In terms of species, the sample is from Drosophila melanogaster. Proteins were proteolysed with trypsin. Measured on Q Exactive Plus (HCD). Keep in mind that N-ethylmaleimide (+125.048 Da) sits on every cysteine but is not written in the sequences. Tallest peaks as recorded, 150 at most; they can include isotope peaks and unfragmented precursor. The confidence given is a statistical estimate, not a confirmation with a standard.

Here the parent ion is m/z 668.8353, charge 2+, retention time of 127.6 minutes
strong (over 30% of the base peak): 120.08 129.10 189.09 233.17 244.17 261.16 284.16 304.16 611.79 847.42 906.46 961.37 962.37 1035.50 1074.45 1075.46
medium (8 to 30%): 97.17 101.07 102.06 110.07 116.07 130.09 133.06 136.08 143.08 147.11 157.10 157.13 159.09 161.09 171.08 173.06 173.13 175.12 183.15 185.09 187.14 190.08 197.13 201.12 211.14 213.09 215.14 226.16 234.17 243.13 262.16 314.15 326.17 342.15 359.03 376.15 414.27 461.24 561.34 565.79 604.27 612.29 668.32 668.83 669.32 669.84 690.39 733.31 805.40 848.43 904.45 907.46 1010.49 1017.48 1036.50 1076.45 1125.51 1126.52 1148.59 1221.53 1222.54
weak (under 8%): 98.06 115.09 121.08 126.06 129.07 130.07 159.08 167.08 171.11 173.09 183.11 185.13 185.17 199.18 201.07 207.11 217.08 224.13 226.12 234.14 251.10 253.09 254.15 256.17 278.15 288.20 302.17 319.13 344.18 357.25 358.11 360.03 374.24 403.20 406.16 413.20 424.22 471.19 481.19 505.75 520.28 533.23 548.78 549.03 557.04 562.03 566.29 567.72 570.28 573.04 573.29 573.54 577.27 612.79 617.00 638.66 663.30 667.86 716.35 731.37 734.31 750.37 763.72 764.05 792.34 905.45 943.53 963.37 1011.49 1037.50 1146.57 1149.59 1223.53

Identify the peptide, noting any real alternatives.
1. STIETDEFGLPK 0.99

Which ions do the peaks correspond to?
Imm-E (102.06), Imm-F (120.08), Imm-F isotope (121.08), y1-H2O (129.10), y1-NH3 (130.09), y1 (147.11), a2 (161.09), b2-H2O (171.08), b2 (189.09), y2-H2O (226.16), y2 (244.17), b3-H2O (284.16), b3 (302.17), internal-TIE-H2O (326.17), internal-TIE (344.18), y3 (357.25), b4-H2O (413.20), y4 (414.27), y5 (561.34), y10-H2O++ (565.79), y10-H2O++ isotope (566.29), y6 (690.39), y7 (805.40), y8 (906.46), y8 isotope (907.46), y9-H2O (1017.48), y9 (1035.50), y9 isotope (1036.50), y9 2nd isotope (1037.50), y10 (1148.59), y10 isotope (1149.59)
Looks chimeric with: IFLCEANDER [z=2] - y1 (175.12), b2 (261.16), y2 (304.16), b3 (374.24), y4 (533.23), y5 (604.27), y6 (733.31), y7 (961.37), y8 (1074.45), y9 (1221.53)